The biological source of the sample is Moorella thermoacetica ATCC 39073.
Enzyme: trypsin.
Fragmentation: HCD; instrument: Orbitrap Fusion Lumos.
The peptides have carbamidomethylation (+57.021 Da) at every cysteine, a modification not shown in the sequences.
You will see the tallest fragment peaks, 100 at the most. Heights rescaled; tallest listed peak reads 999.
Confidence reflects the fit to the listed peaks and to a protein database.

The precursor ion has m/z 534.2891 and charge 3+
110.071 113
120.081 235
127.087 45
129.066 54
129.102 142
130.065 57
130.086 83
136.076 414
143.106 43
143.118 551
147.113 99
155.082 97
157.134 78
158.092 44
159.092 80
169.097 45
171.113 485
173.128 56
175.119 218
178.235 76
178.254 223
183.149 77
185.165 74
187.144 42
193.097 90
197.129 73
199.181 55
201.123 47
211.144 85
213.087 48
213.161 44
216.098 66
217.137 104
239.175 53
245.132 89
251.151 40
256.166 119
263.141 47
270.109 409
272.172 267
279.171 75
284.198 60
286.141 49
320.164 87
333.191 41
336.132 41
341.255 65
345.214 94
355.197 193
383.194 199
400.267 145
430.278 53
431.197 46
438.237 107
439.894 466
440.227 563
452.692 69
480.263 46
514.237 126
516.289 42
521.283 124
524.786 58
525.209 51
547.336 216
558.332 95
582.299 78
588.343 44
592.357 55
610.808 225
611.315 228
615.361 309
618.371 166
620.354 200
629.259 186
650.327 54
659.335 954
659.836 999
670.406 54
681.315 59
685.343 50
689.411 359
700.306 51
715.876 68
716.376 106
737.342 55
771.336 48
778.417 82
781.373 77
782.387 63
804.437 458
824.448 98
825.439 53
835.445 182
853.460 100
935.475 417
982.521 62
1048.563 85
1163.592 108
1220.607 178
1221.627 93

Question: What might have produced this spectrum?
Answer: AVIPGDLMDAAFKPR (0.99)

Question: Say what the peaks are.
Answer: imm(F) (120.081) | a2 (143.118) | y1-NH3 (158.092) | b2 (171.113) | y1 (175.119) | int(PGD) (270.109) | y2 (272.172) | b3 (284.198) | int(GDL) (286.141) | int(IPGD) (383.194) | y3 (400.267) | int(LMDA) (431.197) | y12 3+ (439.894) | y12 3+ isotope (440.227) | int(PGDLM) (514.237) | y9 2+ (524.786) | y4 (547.336) | y10 2+ (582.299) | y11 2+ (610.808) | y5 (618.371) | int(PGDLMD) (629.259) | y12-H2O 2+ (650.327) | y12 2+ (659.335) | y12 2+ isotope (659.836) | y6 (689.411) | y13 2+ (715.876) | y13 2+ isotope (716.376) | y7 (804.437) | y8 (935.475) | y9 (1048.563) | y10 (1163.592) | y11 (1220.607)